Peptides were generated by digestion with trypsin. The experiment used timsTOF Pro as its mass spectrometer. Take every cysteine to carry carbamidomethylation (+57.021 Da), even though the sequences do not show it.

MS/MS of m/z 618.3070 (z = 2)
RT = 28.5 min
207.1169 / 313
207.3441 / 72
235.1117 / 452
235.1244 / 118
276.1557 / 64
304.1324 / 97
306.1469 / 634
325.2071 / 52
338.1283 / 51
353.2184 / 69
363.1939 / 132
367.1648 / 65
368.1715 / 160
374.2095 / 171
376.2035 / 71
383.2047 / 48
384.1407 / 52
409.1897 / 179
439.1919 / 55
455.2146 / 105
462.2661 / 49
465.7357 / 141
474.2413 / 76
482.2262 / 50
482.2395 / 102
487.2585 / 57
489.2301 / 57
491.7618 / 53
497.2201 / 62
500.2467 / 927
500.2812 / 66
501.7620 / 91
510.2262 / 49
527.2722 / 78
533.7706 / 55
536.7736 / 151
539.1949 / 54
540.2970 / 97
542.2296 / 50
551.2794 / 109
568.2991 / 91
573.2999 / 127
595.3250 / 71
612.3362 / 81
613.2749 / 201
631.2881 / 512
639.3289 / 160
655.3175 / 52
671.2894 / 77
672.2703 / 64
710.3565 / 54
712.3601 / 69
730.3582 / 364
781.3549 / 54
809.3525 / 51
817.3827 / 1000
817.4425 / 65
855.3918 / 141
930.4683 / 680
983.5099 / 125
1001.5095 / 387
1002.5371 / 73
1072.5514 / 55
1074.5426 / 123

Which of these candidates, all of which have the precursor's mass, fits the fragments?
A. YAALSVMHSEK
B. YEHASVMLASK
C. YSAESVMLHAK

Candidate A.

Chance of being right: 0.99
Peak identities:
y2 276.1557
y3 363.1939
y4 500.2467
y5 631.2881
y6 730.3582
y7 817.3827
y7(2+) 409.1897
y8 930.4683
y8(2+) 465.7357
y9 1001.5095
y10 1072.5514
y10(2+) 536.7736
b2 235.1117
b3 306.1469
y4-H2O 482.2395
y5-H2O 613.2749
y9-H2O 983.5099
a2 207.1169